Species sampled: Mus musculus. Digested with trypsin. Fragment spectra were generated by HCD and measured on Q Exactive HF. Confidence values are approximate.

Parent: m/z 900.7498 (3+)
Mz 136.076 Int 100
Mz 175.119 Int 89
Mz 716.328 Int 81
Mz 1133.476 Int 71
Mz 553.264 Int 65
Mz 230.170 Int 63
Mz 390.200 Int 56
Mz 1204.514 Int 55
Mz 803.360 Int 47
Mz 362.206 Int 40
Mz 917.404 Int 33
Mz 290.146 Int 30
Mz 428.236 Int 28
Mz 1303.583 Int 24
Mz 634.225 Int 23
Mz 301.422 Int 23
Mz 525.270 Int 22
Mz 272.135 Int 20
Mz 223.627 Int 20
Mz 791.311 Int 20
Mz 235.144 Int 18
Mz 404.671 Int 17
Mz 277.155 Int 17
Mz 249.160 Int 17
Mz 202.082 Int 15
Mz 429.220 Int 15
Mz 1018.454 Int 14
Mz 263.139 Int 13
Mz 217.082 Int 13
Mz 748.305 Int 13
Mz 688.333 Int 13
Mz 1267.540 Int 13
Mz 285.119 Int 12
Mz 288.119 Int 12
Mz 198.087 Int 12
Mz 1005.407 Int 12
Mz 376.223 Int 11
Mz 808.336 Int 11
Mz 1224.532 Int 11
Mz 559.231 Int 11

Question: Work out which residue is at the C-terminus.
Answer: That is arginine (R).

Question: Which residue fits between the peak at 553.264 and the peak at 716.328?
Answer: gap=163.064; residue=tyrosine (Y); residue mass=163.063

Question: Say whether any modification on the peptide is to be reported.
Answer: Yes, this peptide has a TMT 6/10/11-plex tag on the N-terminus, carbamidomethylation on C1 and carbamidomethylation on C16.

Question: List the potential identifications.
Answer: (tmt)-C(cam)YYSNTDAVIYVVDSC(cam)DRDR
Assignment confidence: very high, 99%

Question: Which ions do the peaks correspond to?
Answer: 136.076 = Y immonium, 175.119 = y1, 202.082 = internal SN, 217.082 = internal TD, 223.627 = y3++, 230.170 = cleaved tag, 235.144 = internal YV-CO, 249.160 = internal IY-CO, 263.139 = internal YV, 272.135 = y2-H2O, 277.155 = internal IY, 288.119 = internal TDA, 290.146 = y2, 362.206 = a1, 376.223 = internal VIY, 390.200 = b1, 404.671 = y6++, 428.236 = y3-H2O, 429.220 = y3-NH3, 525.270 = a2, 553.264 = b2, 688.333 = a3, 716.328 = b3, 791.311 = y6-NH3, 803.360 = b4, 808.336 = y6, 917.404 = b5, 1005.407 = y8-NH3, 1018.454 = b6, 1133.476 = b7, 1204.514 = b8, 1267.540 = y10-NH3, 1303.583 = b9

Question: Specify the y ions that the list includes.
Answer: y1, y2, y3 and y6.